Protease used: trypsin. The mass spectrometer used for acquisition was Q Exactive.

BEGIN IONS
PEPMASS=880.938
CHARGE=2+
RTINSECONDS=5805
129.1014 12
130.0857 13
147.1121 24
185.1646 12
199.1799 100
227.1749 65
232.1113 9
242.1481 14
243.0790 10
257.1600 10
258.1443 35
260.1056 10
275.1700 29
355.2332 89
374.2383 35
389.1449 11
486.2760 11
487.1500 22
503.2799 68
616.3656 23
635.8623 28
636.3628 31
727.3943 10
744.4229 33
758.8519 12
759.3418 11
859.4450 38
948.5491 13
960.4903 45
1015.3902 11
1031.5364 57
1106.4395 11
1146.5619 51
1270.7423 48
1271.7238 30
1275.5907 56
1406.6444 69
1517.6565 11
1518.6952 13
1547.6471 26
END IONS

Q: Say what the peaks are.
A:
ion	m/z
y1 +K	147.1121
y2 +Q	275.1700
y3 +V	374.2383
y4 +E	503.2799
y5 +I	616.3656
y6 +Q	744.4229
y7 +D	859.4450
y8 +T	960.4903
y9 +A	1031.5364
y10 +D	1146.5619
y11 +E	1275.5907
y12 +M	1406.6444
b2 +LI	227.1749
b3 +Q	355.2332
b4 +M	486.2760
y1-18	129.1014
y1-17	130.0857
y2-18	257.1600
y2-17	258.1443
y6-17	727.3943
y13-17	1517.6565
y13-18^2+	758.8519
y13-17^2+	759.3418
a2	199.1799
int. QM-28	232.1113
int. IQ	242.1481
int. QM	260.1056
int. QME	389.1449

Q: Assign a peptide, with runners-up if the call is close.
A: LIQMEDATDQIEVQK (near certain)